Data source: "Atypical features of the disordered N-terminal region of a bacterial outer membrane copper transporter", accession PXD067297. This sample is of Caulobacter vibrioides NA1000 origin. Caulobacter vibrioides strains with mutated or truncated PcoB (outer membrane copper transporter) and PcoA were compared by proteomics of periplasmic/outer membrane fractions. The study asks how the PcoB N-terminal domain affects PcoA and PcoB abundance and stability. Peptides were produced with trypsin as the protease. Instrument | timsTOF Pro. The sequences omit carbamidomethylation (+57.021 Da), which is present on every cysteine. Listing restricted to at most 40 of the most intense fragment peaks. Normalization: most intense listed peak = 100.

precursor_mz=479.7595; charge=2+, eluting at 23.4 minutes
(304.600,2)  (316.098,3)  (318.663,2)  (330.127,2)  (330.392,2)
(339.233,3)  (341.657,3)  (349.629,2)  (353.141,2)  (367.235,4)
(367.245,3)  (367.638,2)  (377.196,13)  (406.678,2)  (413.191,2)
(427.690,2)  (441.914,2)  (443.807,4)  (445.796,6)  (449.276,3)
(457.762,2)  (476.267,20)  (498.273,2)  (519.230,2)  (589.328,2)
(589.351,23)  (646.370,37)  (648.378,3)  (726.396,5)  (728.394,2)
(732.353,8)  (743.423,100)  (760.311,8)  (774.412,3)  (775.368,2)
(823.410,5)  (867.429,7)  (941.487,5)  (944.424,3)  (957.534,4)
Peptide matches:
* TNPGLVMAR | 0.99
Elemental formula: C40H71N13O12S | Precursor mass error: -2.2 ppm | Protein's organism: Caulobacter vibrioides | Precursor neutral mass: 957.504 Da
Ion assignments: y7 = 743.42; y6 = 646.37; y5 = 589.35; y4 = 476.27; y3 = 377.20; y7-17 = 726.40; PGLV internal = 367.24; PGLVM internal = 498.27; b4-17 = 353.14